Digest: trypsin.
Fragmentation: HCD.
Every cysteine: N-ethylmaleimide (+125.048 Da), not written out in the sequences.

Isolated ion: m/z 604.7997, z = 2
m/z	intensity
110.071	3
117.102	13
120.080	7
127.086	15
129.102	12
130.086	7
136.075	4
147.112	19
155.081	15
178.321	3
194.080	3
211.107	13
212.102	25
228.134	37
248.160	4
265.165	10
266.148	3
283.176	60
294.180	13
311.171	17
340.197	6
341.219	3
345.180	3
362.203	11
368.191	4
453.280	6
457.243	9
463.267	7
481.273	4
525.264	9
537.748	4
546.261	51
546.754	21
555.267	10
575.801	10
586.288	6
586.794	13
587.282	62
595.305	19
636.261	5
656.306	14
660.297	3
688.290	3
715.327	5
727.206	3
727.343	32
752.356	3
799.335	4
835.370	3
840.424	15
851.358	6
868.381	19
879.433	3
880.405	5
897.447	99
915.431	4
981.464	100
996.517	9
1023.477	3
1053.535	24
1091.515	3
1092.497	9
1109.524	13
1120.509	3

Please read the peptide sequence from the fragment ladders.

At charge 2+, a precursor m/z of 604.7997 gives a neutral mass of 1207.585 Da.

With water plus a proton (19.018) as the starting point, the y ladder from the C-terminus reads:
y1 147.112: +128.094 = K
y2 294.180: +147.068 = F
y3 457.243: +163.063 = Y
y4 586.288: +129.045 = E
y5 715.327: +129.039 = E
y6 868.381: +153.054 = H(+15.99)
y7 981.464: +113.083 = L/I
y8 1109.524: +128.060 = Q
Difference between MH+ and the last y ion: 99.07 = V

We read the b series from the N-terminus, starting from a proton (1.007):
b2 228.134: +227.127 = a gap consistent with A + R, or L/I + N, or Q + V
b3 341.219: +113.085 = L/I
b(n) 752.356: +411.137 = a stretch that the mass alone does not identify
MH+ minus water minus the last b ion: 438.23 = a stretch that the mass alone does not identify

Matched to VQLH[+15.9949]EEYFK, 1207.587 Da calc. Note that the steps do not separate L from I.

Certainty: fairly confident, 90%
Annotation: immonium H (110.071); immonium F (120.080); y1-18 (129.102); y1-17 (130.086); immonium Y (136.075); y1 (147.112); b2-17 (211.107); b2 (228.134); y2 (294.180); b3 (341.219); y3 (457.243); y8-18^2+ (546.261); y8-17^2+ (546.754); y8^2+ (555.267); y4 (586.288); y5 (715.327); b6 (752.356); y6-17 (851.358); y6 (868.381); y7 (981.464); y8-18 (1091.515); y8-17 (1092.497); y8 (1109.524)